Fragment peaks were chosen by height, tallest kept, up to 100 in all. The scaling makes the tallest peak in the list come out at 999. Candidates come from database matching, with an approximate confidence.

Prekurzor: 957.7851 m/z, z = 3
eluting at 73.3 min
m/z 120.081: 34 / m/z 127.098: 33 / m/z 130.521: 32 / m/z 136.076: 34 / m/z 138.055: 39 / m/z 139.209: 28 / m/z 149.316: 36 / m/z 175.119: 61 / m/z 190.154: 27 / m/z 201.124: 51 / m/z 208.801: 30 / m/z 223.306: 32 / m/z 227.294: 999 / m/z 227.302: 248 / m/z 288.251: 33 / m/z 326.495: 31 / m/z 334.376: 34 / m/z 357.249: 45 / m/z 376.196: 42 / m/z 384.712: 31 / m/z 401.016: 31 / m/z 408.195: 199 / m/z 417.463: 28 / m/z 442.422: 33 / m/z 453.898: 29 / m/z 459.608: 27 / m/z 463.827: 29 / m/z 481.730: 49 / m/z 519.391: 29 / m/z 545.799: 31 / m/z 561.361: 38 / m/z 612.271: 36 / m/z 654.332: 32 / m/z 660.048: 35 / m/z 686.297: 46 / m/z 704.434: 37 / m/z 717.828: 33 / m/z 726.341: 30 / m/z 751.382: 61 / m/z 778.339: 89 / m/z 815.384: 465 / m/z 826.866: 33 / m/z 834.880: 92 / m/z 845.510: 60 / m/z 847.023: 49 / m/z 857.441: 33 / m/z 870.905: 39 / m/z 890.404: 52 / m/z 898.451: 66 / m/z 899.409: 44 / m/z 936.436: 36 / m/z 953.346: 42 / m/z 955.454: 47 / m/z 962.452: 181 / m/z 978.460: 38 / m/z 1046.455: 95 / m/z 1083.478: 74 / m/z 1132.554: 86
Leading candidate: STDFDRTLM(+15.99)SAEANLAGLFPPNGM(+15.99)QR (fairly confident, 90%)
Modifications: oxidation on M9 and oxidation on M24; Precursor mass error: +0.3 ppm; Bond coverage: 9 of 25
Peak assignments: 815.384 [y7] | 408.195 [y7^2] | 962.452 [y8] | 834.880 [b15^2] | 778.339 [b14^2] | 1132.554 [y10] | 1083.478 [b9] | 898.451 [y8-CH4SO] | 175.119 [y1] | 751.382 [y14^2] | 890.404 [b17-NH3^2] | 481.730 [y8^2] | 955.454 [b18^2] | 376.196 [y7-CH4SO^2] | 612.271 [b11-H2O^2] | 936.436 [b8] | 120.081 [imm. F] | 654.332 [y6-CH4SO]

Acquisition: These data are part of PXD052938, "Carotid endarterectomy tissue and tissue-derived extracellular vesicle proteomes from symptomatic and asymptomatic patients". The biological source of the sample is Homo sapiens. Carotid endarterectomy specimens from symptomatic and asymptomatic patients were dissected into the maximally diseased plaque zone and adjacent marginal zones. Extracellular vesicles were isolated from each region and profiled by label-free proteomics alongside a subset of intact tissues. The aim is to see how the plaque vesicle proteome differs by symptom status and tissue region. enzyme=trypsin. Spectra from Orbitrap Exploris 480, fragmentation method HCD.